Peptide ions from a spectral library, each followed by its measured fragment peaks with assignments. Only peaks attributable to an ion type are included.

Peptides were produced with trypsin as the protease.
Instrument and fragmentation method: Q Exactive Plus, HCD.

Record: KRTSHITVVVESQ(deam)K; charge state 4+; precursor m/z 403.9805
591.30 (8) "y5"
511.81 (7) "b9++"
492.23 (9) "y4"
474.22 (10) "y4-H2O"
462.27 (19) "b8++"
453.27 (14) "b8-H2O++"
412.74 (12) "b7++"
395.22 (4) "y7++"
363.19 (13) "y3"
362.22 (7) "b6++"
258.14 (9) "y2-H2O"
173.09 (8) "y3-H2O++"
147.11 (54) "y1"
130.09 (41) "y1-NH3"
129.10 (100) "y1-H2O"
112.09 (4) "R-NH3 immonium"
Reliability: secure, 98%